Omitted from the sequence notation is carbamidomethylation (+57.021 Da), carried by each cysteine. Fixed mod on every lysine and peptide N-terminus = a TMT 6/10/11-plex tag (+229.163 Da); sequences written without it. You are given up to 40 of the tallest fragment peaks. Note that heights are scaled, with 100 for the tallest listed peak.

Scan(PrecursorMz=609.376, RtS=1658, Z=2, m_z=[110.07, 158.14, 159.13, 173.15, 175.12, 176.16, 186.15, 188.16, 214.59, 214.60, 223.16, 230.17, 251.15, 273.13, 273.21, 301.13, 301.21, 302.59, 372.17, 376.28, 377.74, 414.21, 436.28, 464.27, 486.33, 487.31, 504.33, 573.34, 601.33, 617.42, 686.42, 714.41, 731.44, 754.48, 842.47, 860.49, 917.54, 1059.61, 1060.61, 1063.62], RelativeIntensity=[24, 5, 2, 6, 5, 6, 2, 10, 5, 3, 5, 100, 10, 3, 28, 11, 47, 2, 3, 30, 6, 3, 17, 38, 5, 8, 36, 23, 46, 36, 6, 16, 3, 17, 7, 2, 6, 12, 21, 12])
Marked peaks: 376.28 y1 +K, 617.42 y4 +AGL, 754.48 y5 +H, 377.74 y5²⁺, 917.54 y6 +Y, 301.21 b1 +A, 464.27 b2 +Y, 601.33 b3 +H, 842.47 b6 +AGL, 273.21 a1, 436.28 a2, 573.34 a3, 273.13 internal-YH-CO, 301.13 internal-YH, 372.17 internal-YHA, 110.07 H immonium, 230.17 tag ion
Sequence: AYHAGLK (90%)
Calculated mass: 1216.7334 Da
Matched intensity: 70%
Bond coverage: 4 of 6
Protein match: ATP-dependent DNA helicase Q5 (Recql5, Q8VID5)
Protein positions: 289-295
Precursor neutral mass: 1216.737 Da
Order not shown by the fragments: A4-L6

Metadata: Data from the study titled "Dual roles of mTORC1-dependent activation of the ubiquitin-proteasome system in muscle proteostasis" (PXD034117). Sample origin: Mus musculus. Protein digestion was performed with trypsin. The experiment used Q Exactive HF as its mass spectrometer.